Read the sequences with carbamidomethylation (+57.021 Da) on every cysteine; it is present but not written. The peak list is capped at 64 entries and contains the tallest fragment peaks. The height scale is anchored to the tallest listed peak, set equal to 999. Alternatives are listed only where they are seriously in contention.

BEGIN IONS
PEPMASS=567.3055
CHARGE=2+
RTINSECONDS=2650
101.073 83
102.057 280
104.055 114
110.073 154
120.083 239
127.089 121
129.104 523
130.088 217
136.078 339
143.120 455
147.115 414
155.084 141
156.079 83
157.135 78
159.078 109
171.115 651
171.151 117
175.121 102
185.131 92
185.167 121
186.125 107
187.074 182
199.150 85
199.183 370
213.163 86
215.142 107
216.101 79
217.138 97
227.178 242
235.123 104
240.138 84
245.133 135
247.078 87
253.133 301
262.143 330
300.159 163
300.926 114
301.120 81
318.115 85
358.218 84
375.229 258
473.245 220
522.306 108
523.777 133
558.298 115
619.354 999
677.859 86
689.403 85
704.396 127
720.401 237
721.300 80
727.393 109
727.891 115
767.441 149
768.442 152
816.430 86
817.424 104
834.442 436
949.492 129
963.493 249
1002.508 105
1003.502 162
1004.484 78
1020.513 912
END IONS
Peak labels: {"immonium E": 102.057, "immonium F": 120.083, "y1-H2O": 129.104, "y1-NH3": 130.088, "a2": 143.120, "y1": 147.115, "internal GE-CO": 159.078, "b2": 171.115, "internal GE": 187.074, "internal NT": 216.101, "internal PF-CO": 217.138, "internal PF": 245.133, "y2": 262.143, "b3": 300.159, "internal GEN": 301.120, "internal PFL": 358.218, "y3": 375.229, "y8-H2O++": 473.245, "parent-H2O++": 558.298, "y5": 619.354, "y6": 720.401, "y7-H2O": 816.430, "y7-NH3": 817.424, "y7": 834.442, "y8": 963.493, "y9-H2O": 1002.508, "y9": 1020.513}
Interpretation: LGENTPFLDK
Posterior probability: 0.99
Next best: none in contention
Modifications: none
Precursor mass error: +17.6 ppm
Observed mass: 1132.596 Da
Stretches of unproven order: P6-F7

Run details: Recorded for this sample: material: bacterial cells; medium: meat simulation medium; time: exponential growth phase. Protein cleavage by trypsin. Instrument: Q Exactive HF-X; fragmentation: HCD.